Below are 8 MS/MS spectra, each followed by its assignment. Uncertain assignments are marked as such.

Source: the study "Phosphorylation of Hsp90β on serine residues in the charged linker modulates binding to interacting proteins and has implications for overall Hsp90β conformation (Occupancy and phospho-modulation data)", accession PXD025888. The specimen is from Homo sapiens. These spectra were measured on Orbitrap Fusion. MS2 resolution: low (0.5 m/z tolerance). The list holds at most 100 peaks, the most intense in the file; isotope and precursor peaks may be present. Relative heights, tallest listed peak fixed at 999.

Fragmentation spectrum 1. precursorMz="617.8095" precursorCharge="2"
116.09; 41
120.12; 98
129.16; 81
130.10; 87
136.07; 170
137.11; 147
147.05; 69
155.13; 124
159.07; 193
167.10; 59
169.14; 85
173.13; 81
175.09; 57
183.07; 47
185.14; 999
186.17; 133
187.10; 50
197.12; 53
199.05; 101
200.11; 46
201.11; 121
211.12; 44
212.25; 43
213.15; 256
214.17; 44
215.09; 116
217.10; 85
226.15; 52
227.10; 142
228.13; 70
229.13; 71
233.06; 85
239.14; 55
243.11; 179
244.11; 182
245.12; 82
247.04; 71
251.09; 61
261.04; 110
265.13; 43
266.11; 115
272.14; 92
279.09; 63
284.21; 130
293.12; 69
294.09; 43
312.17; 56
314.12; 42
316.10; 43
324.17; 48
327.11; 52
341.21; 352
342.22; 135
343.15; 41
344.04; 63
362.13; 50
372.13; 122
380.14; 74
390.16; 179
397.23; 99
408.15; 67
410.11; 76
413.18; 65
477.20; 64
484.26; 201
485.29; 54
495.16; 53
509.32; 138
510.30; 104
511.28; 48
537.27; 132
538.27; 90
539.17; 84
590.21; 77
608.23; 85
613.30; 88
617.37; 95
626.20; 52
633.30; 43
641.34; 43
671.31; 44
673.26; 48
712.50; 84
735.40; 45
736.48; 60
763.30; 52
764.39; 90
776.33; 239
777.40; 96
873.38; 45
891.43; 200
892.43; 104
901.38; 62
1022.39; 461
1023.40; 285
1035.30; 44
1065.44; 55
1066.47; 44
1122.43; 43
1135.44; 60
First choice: VIMDYESLEK(+8) (0.99)
Fragment matches:
| m/z | ion |
|---|---|
| 185.14 | a2 |
| 1022.39 | y8 |
| 1023.40 | y8 M+1 |
| 213.15 | b2 |
| 776.33 | y6 |
| 484.26 | y4 |
| 891.43 | y7 |
| 136.07 | imm. Y |
| 284.21 | y2 |
| 155.13 | y1 |
| 266.11 | y2-H2O |
| 892.43 | y7 M+1 |
| 397.23 | y3 |
| 777.40 | y6 M+1 |
| 613.30 | y5 |
| 1135.44 | y9 |
| 485.29 | y4 M+1 |
| 873.38 | y7-H2O |

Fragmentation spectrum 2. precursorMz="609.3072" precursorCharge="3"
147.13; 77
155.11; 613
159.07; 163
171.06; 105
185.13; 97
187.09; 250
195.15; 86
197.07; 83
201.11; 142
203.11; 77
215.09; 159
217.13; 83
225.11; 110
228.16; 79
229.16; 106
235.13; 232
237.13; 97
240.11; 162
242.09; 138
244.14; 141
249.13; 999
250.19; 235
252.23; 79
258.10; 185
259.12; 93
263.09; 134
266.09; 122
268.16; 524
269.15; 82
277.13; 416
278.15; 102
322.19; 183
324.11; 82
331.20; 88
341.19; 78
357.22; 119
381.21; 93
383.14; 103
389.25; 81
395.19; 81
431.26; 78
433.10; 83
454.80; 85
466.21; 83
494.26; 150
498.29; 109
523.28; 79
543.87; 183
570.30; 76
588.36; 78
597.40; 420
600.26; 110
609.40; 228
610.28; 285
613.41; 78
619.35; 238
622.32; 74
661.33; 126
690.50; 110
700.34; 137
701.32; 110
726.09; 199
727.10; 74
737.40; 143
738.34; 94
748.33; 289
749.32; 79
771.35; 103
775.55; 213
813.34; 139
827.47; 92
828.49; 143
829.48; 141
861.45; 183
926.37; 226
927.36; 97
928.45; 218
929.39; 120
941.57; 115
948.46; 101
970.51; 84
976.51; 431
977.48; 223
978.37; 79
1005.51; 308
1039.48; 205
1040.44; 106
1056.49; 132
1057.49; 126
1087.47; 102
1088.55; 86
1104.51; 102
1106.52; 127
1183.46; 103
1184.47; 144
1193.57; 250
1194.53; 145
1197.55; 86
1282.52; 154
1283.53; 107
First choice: IYVASVHQDLSDDDIK(+8) (0.99)
Fragment matches:
| m/z | ion |
|---|---|
| 249.13 | a2 |
| 155.11 | y1 |
| 268.16 | y2 |
| 597.40 | y10(2+) |
| 277.13 | b2 |
| 1193.57 | y10 |
| 928.45 | y8 |
| 775.55 | y14(2+) |
| 1039.48 | y9-NH3 |
| 726.09 | y13(2+) |
| 1194.53 | y10 M+1 |
| 813.34 | y7 |
| 700.34 | y6 |
| 1056.49 | y9 |
| 929.39 | y8 M+1 |
| 690.50 | y12(2+) |
| 498.29 | y4 |
| 1040.44 | y9-NH3 M+1 |
| 383.14 | y3 |
| 588.36 | y10-H2O(2+) |
| 613.41 | y5 |

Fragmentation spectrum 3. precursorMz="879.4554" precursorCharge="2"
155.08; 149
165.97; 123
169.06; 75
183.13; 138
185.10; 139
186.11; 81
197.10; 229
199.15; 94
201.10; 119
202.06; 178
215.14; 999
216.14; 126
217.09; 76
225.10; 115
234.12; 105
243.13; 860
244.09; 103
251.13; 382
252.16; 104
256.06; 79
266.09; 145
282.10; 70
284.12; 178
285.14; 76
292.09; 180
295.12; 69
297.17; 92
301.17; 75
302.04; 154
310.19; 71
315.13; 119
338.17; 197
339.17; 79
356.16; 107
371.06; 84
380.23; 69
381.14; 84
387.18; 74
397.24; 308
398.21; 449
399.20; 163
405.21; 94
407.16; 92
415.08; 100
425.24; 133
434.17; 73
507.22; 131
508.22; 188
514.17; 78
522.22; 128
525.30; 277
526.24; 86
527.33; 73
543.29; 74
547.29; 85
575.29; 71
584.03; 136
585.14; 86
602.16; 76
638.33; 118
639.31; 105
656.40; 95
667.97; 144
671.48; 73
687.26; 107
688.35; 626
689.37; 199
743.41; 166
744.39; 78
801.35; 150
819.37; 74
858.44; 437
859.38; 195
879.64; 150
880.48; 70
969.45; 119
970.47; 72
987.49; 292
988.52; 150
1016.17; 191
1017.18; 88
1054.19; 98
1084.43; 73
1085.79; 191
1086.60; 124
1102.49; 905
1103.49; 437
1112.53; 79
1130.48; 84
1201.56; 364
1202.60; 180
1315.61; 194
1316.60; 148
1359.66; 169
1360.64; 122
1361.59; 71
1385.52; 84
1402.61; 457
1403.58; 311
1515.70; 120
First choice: ELLSNVDEGIYQLEK(+8) (0.99)
Fragment matches:
| m/z | ion |
|---|---|
| 215.14 | a2 |
| 1102.49 | y9 |
| 243.13 | b2 |
| 688.35 | y5 |
| 1402.61 | y12 |
| 1103.49 | y9 M+1 |
| 858.44 | y7 |
| 1201.56 | y10 |
| 1403.58 | y12 M+1 |
| 397.24 | y3 |
| 987.49 | y8 |
| 525.30 | y4 |
| 689.37 | y5 M+1 |
| 338.17 | b3-H2O |
| 859.38 | y7 M+1 |
| 1315.61 | y11 |
| 508.22 | y4-NH3 |
| 1202.60 | y10 M+1 |
| 284.12 | y2 |
| 801.35 | y6 |
| 988.52 | y8 M+1 |
| 155.08 | y1 |
| 1316.60 | y11 M+1 |
| 266.09 | y2-H2O |
| 425.24 | b4-H2O |
| 507.22 | y4-H2O |
| 1515.70 | y13 |
| 969.45 | y8-H2O |
| 638.33 | b6-H2O |
| 225.10 | b2-H2O |
| 356.16 | b3 |
| 656.40 | b6 |
| 526.24 | y4 M+1 |
| 1084.43 | y9-H2O |
| 1361.59 | b12 |
| 380.23 | y3-NH3 |

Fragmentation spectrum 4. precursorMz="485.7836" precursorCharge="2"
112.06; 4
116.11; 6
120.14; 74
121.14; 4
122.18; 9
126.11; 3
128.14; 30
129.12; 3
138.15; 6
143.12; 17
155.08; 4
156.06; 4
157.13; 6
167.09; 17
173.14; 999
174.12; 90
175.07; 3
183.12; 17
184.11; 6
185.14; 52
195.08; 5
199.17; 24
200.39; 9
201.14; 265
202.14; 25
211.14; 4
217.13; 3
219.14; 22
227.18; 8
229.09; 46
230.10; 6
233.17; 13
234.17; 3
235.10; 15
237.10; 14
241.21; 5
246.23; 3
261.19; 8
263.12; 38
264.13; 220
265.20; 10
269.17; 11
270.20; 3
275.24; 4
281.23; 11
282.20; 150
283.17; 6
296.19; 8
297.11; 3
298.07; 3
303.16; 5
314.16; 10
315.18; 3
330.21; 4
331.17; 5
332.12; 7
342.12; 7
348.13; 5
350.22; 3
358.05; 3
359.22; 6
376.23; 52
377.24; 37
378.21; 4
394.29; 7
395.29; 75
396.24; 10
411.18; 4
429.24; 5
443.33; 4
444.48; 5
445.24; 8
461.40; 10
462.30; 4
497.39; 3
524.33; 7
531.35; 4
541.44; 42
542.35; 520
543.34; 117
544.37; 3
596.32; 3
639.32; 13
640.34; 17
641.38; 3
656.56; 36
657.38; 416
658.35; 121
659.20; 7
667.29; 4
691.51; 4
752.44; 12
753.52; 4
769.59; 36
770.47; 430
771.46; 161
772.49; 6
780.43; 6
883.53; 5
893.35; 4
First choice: SLLDFLPR(+10) (0.99)
Fragment matches:
| m/z | ion |
|---|---|
| 173.14 | a2 |
| 542.35 | y4 |
| 770.47 | y6 |
| 657.38 | y5 |
| 201.14 | b2 |
| 264.13 | y2-H2O |
| 771.46 | y6 M+1 |
| 282.20 | y2 |
| 658.35 | y5 M+1 |
| 543.34 | y4 M+1 |
| 395.29 | y3 |
| 120.14 | imm. F |
| 185.14 | y1 |
| 396.24 | y3 M+1 |

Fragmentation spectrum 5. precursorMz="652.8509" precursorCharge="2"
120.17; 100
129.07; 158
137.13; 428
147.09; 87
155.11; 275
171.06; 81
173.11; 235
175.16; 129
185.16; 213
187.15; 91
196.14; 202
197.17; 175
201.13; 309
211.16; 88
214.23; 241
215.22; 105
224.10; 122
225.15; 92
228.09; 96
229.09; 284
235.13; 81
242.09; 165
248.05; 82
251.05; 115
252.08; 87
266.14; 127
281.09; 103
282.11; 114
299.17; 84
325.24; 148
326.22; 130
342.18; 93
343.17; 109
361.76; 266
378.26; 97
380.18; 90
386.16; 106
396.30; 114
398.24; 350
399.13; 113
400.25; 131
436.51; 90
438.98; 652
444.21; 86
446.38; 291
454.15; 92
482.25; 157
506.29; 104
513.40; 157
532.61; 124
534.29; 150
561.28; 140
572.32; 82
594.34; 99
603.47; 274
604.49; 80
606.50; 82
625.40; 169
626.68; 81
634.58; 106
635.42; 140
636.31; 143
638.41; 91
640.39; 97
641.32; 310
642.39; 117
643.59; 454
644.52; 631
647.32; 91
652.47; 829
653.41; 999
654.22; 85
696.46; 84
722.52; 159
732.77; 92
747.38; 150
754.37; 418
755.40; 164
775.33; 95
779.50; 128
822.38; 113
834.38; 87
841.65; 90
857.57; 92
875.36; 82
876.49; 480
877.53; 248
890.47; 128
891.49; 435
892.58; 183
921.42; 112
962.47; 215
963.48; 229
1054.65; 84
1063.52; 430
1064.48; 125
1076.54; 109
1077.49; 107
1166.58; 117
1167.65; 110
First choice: QLTAHLQDVNR(+10) (0.99)
Fragment matches:
| m/z | ion |
|---|---|
| 643.59 | parent-H2O(2+) |
| 891.49 | y7 |
| 1063.52 | y9 |
| 754.37 | y6 |
| 398.24 | y3 |
| 641.32 | y5 |
| 446.38 | y7(2+) |
| 214.23 | a2 |
| 962.47 | y8 |
| 185.16 | y1 |
| 892.58 | y7 M+1 |
| 242.09 | b2 |
| 755.40 | y6 M+1 |
| 513.40 | y4 |
| 534.29 | b5-NH3 |
| 325.24 | b3-H2O |
| 890.47 | b8-NH3 |
| 1064.48 | y9 M+1 |
| 224.10 | b2-H2O |
| 642.39 | y5 M+1 |
| 396.30 | b4-H2O |
| 282.11 | y2-NH3 |
| 399.13 | y3 M+1 |
| 343.17 | b3 |
| 386.16 | a4 |
| 647.32 | b6-NH3 |
| 380.18 | y3-H2O |
| 299.17 | y2 |

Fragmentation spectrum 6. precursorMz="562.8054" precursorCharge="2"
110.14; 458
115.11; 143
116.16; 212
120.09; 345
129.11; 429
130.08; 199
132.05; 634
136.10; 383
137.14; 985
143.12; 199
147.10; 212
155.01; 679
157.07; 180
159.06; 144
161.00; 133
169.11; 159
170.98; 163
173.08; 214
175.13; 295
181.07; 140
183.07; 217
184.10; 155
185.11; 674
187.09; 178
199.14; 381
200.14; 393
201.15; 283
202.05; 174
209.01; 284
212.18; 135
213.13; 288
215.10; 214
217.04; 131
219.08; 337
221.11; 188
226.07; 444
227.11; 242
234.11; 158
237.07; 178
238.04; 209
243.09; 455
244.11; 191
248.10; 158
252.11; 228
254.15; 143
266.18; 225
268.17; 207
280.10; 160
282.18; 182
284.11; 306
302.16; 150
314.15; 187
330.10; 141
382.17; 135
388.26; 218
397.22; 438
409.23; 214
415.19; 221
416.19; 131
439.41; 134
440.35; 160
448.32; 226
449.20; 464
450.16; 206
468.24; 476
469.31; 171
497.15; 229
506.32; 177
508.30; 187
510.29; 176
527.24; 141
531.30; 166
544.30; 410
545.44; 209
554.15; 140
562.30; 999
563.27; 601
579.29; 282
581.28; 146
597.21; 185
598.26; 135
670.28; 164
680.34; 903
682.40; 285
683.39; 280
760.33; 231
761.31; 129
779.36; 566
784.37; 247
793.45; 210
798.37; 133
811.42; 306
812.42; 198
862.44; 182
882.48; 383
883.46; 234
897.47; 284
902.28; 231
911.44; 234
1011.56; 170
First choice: NQAETIALEK(+8) (0.99)
Fragment matches:
| m/z | ion |
|---|---|
| 137.14 | y1-H2O |
| 155.01 | y1 |
| 468.24 | y4 |
| 243.09 | b2 |
| 226.07 | b2-NH3 |
| 397.22 | y3 |
| 544.30 | b5 |
| 882.48 | y8 |
| 284.11 | y2 |
| 811.42 | y7 |
| 682.40 | y6 |
| 883.46 | y8 M+1 |
| 415.19 | a4 |
| 215.10 | a2 |
| 793.45 | y7-H2O |
| 812.42 | y7 M+1 |
| 314.15 | b3 |
| 469.31 | y4 M+1 |
| 581.28 | y5 |

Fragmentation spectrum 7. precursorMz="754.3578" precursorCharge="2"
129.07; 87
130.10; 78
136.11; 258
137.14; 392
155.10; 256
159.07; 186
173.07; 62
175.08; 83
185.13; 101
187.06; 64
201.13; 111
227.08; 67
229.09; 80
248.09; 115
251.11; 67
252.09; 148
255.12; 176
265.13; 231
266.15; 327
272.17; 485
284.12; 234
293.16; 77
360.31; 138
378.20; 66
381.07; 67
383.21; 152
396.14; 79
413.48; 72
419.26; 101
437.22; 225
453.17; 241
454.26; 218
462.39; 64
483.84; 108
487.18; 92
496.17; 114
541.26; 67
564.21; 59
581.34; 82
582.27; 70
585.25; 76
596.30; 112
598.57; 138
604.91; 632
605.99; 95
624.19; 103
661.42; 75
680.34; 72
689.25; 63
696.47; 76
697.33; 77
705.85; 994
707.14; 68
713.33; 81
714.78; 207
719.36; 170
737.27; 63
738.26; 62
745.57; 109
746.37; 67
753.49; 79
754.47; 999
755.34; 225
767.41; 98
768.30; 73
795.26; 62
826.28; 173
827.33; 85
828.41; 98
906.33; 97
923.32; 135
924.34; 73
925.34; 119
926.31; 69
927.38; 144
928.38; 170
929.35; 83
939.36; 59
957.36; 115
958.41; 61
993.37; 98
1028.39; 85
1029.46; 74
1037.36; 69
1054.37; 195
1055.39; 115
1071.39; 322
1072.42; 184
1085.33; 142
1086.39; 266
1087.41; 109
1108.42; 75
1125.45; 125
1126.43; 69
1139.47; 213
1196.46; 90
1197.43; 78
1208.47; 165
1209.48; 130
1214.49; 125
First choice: WLHNEDQMAVEK(+8) (0.99)
Fragment matches:
| m/z | ion |
|---|---|
| 604.91 | y10(2+) |
| 272.17 | a2 |
| 137.14 | y1-H2O |
| 266.15 | y2-H2O |
| 1071.39 | y9 |
| 155.10 | y1 |
| 284.12 | y2 |
| 437.22 | b3 |
| 454.26 | y4 |
| 1054.37 | b8 |
| 1072.42 | y9 M+1 |
| 1208.47 | y10 |
| 383.21 | y3 |
| 923.32 | b7 |
| 1209.48 | y10 M+1 |
| 1125.45 | b9 |
| 957.36 | y8 |
| 1055.39 | b8 M+1 |
| 745.57 | parent-H2O(2+) |
| 419.26 | b3-H2O |
| 828.41 | y7 |
| 906.33 | b7-NH3 |
| 713.33 | y6 |
| 585.25 | y5 |
| 1108.42 | b9-NH3 |
| 661.42 | y11(2+) |
| 924.34 | b7 M+1 |
| 680.34 | b5 |
| 1126.43 | b9 M+1 |
| 1037.36 | b8-NH3 |
| 795.26 | b6 |
| 958.41 | y8 M+1 |
| 939.36 | y8-H2O |

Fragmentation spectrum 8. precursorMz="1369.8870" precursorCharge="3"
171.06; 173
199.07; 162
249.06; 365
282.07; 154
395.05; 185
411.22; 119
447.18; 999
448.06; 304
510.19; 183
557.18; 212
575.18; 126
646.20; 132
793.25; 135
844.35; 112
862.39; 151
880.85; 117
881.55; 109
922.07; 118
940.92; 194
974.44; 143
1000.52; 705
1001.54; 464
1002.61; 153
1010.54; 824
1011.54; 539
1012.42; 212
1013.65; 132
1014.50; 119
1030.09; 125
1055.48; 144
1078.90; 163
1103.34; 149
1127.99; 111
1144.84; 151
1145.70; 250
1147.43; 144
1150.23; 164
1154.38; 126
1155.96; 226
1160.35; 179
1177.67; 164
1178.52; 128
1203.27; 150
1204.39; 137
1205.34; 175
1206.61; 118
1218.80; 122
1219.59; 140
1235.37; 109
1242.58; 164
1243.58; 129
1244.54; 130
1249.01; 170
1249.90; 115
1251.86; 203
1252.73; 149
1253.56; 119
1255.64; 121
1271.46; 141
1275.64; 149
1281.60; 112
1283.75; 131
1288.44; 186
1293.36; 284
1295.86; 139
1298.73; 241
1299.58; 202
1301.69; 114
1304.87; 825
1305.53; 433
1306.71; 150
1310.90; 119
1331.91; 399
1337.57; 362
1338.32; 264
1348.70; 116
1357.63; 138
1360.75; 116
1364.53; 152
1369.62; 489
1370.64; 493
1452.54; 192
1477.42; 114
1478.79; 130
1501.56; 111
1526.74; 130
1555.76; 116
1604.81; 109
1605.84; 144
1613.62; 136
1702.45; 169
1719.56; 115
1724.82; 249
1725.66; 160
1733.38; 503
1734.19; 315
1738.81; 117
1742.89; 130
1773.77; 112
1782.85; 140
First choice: WAHDK(+8)FSGEEGEIEDDES(ph)GT(ph)ENR(+10)EEK(+8)DNIQPTTE (0.75); or WAHDK(+8)FS(ph)GEEGEIEDDES(ph)GTENR(+10)EEK(+8)DNIQPTTE (0.15)
Fragment matches, taking the likeliest candidate:
| m/z | ion |
|---|---|
| 447.18 | y4 |
| 249.06 | y2 |
| 1337.57 | parent-H3PO4(3+) |
| 448.06 | y4 M+1 |
| 1145.70 | b20-H3PO4(2+) |
| 557.18 | y5-H2O |
| 395.05 | b3 |
| 510.19 | b4 |
| 862.39 | b7-H2O |
| 1605.84 | y27-H2O(2+) or b14-H2O |
| 793.25 | b6 |
| 646.20 | b5 |
| 575.18 | y5 |
| 1738.81 | b15 |
| 1127.99 | y18(2+) |
| 1604.81 | b27-H3PO4(2+) |